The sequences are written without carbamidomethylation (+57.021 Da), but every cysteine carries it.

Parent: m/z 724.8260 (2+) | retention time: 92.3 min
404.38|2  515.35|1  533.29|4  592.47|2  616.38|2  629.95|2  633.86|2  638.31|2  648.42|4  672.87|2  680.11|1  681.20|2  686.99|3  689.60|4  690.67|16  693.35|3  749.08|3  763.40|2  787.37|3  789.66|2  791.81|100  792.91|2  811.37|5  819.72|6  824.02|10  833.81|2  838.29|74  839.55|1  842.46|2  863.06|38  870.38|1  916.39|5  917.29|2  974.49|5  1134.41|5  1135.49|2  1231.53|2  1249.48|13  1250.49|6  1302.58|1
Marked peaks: y5 533.29, y6 648.42, y7 811.37, y8 974.49, y9 1134.41, y10 1249.48, y11(2+) 689.60, b5 638.31, b7 916.39, b11 1302.58, b7 M+1 917.29, y9 M+1 1135.49, y10 M+1 1250.49
Best match: AKDCYYDESVAK
Match confidence: 90%
PTMs: only the fixed ones
Chemical formula: C62H93N15O23S
Calculated monoisotopic mass: 1447.6289 Da
Intensity explained: 17%
Bond coverage: 8 of 11
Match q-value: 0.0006
From protein: Laminin subunit alpha-1 (LAMA1, P25391)
Protein positions: 333-344
Taxon: Homo sapiens

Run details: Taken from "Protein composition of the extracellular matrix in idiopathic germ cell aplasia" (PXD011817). Biological source: Homo sapiens. Sample conditions: material: testis decellularized extracellular matrix; clinical group: idiopathic non-obstructive azoospermia; extract: urea/thiourea/CHAPS/Zwittergent solubilized ECM proteins, tryptic FASP digest. Digestion: trypsin. MS used: LTQ Orbitrap. Fragment masses are of low resolution, good to about 0.5 m/z.